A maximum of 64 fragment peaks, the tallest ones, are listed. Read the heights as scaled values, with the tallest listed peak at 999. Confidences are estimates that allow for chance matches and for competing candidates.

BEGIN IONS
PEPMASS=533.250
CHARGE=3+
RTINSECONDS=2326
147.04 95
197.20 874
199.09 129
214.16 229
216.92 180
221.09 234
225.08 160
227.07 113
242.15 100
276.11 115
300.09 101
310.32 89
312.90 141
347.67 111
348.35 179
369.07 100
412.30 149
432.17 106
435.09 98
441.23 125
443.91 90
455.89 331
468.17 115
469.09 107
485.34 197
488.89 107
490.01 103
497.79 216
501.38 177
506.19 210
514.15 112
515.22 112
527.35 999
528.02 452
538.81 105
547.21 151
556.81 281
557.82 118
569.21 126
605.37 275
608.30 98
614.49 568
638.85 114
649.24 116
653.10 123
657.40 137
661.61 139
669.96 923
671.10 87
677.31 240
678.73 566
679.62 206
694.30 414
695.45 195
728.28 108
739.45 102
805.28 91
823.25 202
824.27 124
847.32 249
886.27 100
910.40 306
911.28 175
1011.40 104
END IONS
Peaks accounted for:
y1: 147.04
y2: 276.11
y3: 432.17
y4: 547.21
y5: 694.30
y6: 823.25
y6(2+): 412.30
y7: 910.40
y7(2+): 455.89
y8: 1011.40
y8(2+): 506.19
y9(2+): 556.81
y10(2+): 614.49
y11(2+): 678.73
b2: 242.15
y5-17: 677.31
y11-18(2+): 669.96
b2-17: 225.08
b4-18: 468.17
b5-18: 569.21
a2: 214.16
parent-18(3+): 527.35
y5+i: 695.45
y6+i: 824.27
y7+i: 911.28
What it could be:
* QIEDTTSEFDREK (prob. 0.99)
Elemental formula: C66H104N18O28
Monoisotopic mass: 1596.7267 Da
Bond coverage: 11 of 12
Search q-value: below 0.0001
Protein: Chaperonin GroEL (groEL, D6GT67)
Residues: 350-362
Protein's organism: Filifactor alocis
Neutral mass: 1596.728 Da
Order taken from the database: Q1-I2

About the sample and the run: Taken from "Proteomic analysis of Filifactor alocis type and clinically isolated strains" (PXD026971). Source organism: Filifactor alocis. Conditions of this sample: material: cells; medium: fastidious anaerobe agar; time: 3 days; extract: tryptic digest (PreOmics iST). enzyme=trypsin. Tandem mass spectra were obtained on Orbitrap Fusion by means of HCD fragmentation. The fragment scans are low resolution (about ±0.5 m/z).